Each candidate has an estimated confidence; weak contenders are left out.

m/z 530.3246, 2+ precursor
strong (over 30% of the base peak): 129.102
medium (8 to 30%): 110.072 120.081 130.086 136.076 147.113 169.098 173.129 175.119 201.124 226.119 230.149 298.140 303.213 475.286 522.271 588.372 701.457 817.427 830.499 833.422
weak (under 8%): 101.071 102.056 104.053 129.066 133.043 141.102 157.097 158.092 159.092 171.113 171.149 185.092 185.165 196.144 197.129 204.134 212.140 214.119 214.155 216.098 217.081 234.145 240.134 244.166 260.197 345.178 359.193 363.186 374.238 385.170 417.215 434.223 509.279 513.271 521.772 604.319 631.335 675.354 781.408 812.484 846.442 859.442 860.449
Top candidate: TKELLTNLK (confidence 0.99)
Mods: none | Elemental formula: C47H86N12O15 | Theoretical neutral mass: 1058.6336 Da | Precursor mass error: +1.0 ppm | Share of listed intensity explained: 38% | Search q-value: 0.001 | Observed mass: 1058.635 Da
Peak labels:
129.102 → y1-H2O
147.113 → y1
830.499 → y7
130.086 → y1-NH3
475.286 → y4
701.457 → y6
588.372 → y5
230.149 → b2
102.056 → Imm-E
359.193 → b3
260.197 → y2
212.140 → b2-H2O
812.484 → y7-H2O
374.238 → y3

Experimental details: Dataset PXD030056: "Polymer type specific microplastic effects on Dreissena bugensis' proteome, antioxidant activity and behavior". Sample: Dreissena rostriformis bugensis. Proteins were proteolysed with trypsin. Spectra were acquired on Q Exactive HF-X.